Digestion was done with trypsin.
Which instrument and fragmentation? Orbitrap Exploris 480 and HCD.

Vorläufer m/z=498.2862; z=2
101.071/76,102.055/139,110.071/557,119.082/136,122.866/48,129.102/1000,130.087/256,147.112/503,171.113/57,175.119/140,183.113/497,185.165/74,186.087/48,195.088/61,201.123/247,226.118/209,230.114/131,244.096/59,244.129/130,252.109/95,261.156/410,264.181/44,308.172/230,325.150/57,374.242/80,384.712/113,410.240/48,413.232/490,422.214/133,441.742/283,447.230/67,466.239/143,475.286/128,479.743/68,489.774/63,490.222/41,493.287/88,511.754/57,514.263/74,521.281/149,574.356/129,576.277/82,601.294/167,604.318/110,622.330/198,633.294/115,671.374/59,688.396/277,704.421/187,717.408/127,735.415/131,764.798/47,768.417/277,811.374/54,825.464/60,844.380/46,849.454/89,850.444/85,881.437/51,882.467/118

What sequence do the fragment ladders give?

Precursor m/z 498.2862 at 2+ works out to 994.558 Da neutral mass.

We read the y series from the C-terminus, starting from water plus a proton (19.018):
y1 147.112: +128.094 = K
y2 261.156: +114.044 = N
y3 374.242: +113.086 = L/I
y4 475.286: +101.044 = T
y5 574.356: +99.070 = V
y6 688.396: +114.040 = N
y7 825.464: +137.068 = H
y8 882.467: +57.003 = G
From the end of the y ladder to the whole peptide (MH+): 113.10 = L/I

b series, read from the N-terminus, beginning at a proton (1.007):
b2 171.113: +170.106 = a gap consistent with A + V, or G + L/I
b3 308.172: +137.059 = H
b4 422.214: +114.042 = N
b5 521.281: +99.067 = V
b6 622.330: +101.049 = T
b7 735.415: +113.085 = L/I
b8 849.454: +114.039 = N
What is left from the last b ion to MH+ less water: 128.10 = K

The matched peptide reads LGHNVTINK and has a calculated mass of 994.556 Da. The steps do not tell L from I, so the letters chosen there are not shown by the ladders.

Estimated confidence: near certain, 99%
Fragment assignments:
147.112	y1
261.156	y2
374.242	y3
475.286	y4
574.356	y5
688.396	y6
825.464	y7
413.232	y7^2+
882.467	y8
441.742	y8^2+
171.113	b2
308.172	b3
422.214	b4
521.281	b5
622.330	b6
735.415	b7
849.454	b8
129.102	y1-H2O
130.087	y1-NH3
244.129	y2-NH3
671.374	y6-NH3
604.318	b6-H2O
717.408	b7-H2O
493.287	a5
489.774	precursor-NH3^2+
183.113	int VT-H2O
195.088	int GH
201.123	int VT
252.109	int HN
110.071	imm. H